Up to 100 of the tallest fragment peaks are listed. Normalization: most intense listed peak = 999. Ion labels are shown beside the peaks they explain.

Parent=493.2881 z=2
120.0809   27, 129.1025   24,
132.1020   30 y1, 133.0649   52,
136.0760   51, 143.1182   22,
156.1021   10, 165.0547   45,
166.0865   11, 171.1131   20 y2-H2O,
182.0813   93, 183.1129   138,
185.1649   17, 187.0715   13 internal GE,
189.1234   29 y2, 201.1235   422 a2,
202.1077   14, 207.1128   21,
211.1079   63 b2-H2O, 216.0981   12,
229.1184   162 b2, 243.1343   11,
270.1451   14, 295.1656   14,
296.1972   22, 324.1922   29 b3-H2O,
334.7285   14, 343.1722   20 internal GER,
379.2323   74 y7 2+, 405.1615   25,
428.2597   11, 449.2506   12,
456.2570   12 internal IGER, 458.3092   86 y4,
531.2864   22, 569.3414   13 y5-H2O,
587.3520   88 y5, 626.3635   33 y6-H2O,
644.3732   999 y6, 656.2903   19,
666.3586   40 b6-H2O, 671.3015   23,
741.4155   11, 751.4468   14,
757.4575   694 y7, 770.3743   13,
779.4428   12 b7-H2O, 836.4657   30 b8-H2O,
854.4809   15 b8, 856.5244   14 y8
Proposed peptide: EVIGERLGI
Posterior probability: 99%
PTMs: none
Calculated mass: 984.5604 Da
Share of listed intensity explained: 79%
Bonds covered: 7 of 8
Protein's organism: Homo sapiens

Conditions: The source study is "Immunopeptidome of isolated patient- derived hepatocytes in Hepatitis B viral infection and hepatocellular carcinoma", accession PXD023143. The sample derives from Homo sapiens. The sample: extract: HLA-I bound peptides (immunoprecipitation). Peptides analyzed as is, no protease digest. The peptide ions were fragmented by HCD; the mass spectrometer was Orbitrap Fusion Lumos.